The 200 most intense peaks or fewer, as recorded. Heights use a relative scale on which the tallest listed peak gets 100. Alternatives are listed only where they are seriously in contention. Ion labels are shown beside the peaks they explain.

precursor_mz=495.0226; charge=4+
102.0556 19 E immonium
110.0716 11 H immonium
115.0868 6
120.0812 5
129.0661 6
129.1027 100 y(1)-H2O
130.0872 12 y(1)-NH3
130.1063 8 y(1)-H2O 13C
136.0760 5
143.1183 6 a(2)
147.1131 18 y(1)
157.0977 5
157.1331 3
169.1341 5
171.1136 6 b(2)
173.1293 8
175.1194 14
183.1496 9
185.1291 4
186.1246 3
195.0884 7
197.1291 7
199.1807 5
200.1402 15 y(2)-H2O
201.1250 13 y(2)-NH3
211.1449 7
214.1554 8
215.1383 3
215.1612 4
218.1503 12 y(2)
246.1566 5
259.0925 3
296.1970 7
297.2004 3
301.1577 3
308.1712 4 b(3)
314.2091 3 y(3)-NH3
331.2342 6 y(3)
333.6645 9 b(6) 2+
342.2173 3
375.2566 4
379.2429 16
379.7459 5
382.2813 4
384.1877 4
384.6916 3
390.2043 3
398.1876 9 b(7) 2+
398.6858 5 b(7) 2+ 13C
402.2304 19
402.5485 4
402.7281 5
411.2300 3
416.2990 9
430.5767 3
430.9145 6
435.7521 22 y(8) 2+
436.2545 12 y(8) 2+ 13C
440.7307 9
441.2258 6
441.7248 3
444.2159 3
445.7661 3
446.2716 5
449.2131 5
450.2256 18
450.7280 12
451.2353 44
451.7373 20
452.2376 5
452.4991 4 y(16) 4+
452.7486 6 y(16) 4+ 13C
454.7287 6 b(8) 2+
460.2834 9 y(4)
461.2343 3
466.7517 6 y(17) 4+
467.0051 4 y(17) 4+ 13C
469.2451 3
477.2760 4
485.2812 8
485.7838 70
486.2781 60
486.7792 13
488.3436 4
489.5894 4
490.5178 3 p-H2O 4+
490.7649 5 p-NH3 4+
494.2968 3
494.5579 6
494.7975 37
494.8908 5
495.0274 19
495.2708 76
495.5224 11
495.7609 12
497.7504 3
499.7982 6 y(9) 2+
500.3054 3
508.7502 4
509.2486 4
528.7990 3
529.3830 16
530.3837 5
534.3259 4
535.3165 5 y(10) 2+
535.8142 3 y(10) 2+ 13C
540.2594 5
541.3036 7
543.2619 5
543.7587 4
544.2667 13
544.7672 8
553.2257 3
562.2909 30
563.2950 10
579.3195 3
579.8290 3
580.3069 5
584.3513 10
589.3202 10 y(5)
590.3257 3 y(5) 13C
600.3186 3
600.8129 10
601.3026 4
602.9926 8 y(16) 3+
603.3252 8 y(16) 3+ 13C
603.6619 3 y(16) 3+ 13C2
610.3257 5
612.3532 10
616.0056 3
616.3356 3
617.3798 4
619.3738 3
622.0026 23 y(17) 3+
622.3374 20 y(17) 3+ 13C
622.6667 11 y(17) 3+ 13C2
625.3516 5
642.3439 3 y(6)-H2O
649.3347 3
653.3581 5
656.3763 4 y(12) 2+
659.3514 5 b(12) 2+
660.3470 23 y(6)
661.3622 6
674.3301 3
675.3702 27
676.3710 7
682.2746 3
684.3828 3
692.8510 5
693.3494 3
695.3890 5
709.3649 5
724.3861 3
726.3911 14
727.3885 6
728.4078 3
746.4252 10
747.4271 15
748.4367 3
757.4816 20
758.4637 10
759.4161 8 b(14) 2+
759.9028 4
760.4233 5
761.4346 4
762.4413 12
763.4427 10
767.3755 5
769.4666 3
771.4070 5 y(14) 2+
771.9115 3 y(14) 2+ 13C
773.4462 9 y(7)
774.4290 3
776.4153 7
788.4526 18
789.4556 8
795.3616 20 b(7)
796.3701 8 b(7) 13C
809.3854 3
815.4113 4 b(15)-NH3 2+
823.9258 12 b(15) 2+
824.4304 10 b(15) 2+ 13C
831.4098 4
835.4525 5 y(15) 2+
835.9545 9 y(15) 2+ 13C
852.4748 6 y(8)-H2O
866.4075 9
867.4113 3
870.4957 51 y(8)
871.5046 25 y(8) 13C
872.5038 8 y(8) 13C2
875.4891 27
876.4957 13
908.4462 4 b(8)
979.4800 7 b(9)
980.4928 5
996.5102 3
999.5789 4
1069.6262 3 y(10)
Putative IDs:
1) LGHKDDEIAKPLAEELAK (99%)
Mods: none; Molecular formula: C87H145N23O29; Error: +1.7 ppm; Matched intensity: 36%; Backbone bonds with an ion: 16 of 17; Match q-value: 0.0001; Protein: Prenylated flavin chaperone LpdD-like domain-containing protein (SAMN02745219_02513, A0A1M6J5A0); Position in protein: 67-84

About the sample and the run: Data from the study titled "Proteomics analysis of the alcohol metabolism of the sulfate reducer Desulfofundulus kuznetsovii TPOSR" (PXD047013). Derived from Desulfofundulus sp. TPOSR. Conditions of this sample: strain: TPOSR (DSM 110707); genome: GCF_011393055.1; material: cells; treatment: lactate (20 mM) as electron donor; time: mid-exponential phase. Enzyme used for proteolysis: trypsin. Instrument = Orbitrap Exploris 480; fragmentation = HCD.